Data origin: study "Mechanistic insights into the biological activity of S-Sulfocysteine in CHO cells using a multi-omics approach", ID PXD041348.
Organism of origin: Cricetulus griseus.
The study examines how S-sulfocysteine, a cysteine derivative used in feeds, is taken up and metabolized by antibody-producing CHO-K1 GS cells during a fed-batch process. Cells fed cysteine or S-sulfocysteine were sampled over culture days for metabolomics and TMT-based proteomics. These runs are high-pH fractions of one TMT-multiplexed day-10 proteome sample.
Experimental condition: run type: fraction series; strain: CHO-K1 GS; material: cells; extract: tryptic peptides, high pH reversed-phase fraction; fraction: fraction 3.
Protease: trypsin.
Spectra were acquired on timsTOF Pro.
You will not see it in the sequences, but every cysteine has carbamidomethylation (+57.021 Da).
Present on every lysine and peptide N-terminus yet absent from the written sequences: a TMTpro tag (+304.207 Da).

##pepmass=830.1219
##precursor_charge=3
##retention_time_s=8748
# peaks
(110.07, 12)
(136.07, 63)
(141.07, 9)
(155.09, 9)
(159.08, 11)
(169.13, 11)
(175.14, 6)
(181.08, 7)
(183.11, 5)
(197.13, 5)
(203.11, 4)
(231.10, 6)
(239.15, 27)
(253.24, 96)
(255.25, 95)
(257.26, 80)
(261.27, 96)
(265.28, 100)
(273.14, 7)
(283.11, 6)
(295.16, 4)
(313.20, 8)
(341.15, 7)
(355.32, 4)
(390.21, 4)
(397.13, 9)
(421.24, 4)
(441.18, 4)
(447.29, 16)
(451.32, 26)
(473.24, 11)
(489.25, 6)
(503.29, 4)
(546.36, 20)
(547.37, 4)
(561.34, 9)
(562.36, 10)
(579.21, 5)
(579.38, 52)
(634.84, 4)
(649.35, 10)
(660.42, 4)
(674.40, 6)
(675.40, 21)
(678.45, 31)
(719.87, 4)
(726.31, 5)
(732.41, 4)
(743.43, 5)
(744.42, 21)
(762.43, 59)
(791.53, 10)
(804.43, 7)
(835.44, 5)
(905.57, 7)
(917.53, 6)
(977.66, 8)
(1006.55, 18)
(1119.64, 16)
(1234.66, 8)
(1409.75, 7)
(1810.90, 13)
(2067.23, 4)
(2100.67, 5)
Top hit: AAVESPFLDYGENLVQK
Confidence: confident, 99%
Chemical formula: C101[13C]14H180N22[15N]4O34
Calculated monoisotopic mass: 2487.3506 Da
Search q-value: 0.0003
Measured neutral mass: 2487.344 Da
Residues the ladder does not order: A1-A2, P6-F7, Y10-E12
Fragment assignments:
* 136.07 = immonium Y
* 762.43 = b5
* 579.38 = y2
* 678.45 = y3
* 451.32 = y1
* 744.42 = b5-H2O
* 675.40 = b4
* 546.36 = b3
* 1006.55 = b7
* 447.29 = b2
* 1119.64 = b8
* 1810.90 = b14
* 473.24 = int PFLD
* 791.53 = y4
* 562.36 = y2-NH3
* 1234.66 = b9
* 905.57 = y5